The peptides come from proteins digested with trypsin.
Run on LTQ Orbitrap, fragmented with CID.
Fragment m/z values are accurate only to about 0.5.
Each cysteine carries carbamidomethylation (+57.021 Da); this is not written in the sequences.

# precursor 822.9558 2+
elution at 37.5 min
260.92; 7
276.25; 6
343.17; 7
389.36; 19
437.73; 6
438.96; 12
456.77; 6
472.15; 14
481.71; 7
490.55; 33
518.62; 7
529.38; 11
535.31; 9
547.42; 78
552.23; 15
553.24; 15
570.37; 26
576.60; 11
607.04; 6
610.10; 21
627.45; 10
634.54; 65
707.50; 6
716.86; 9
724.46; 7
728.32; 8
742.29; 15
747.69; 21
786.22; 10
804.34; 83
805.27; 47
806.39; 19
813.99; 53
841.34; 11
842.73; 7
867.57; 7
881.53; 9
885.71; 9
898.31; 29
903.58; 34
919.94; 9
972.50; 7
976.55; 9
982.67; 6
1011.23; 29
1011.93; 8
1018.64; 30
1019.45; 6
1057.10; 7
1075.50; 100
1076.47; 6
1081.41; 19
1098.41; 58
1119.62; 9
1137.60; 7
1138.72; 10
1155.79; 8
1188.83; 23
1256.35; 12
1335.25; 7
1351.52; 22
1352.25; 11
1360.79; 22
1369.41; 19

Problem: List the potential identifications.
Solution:
1) NVATALGDVGLSGTITR (prob. 99%)

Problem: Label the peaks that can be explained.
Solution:
276.25,y2
389.36,y3
490.55,y4
529.38,y5-H2O or y11-H2O^2+
547.42,y5
552.23,b6-H2O
570.37,b6
627.45,b7
634.54,y6
707.50,y15-H2O^2+
724.46,b8-H2O
742.29,b8
747.69,y7
804.34,y8
805.27,y8 isotope
813.99,precursor-H2O^2+
841.34,b9
881.53,b10-NH3
898.31,b10
903.58,y9
1018.64,y10
1019.45,y10 isotope
1075.50,y11
1076.47,y11 isotope
1098.41,b12
1137.60,b13-H2O
1138.72,b13-NH3
1155.79,b13
1188.83,y12
1360.79,y14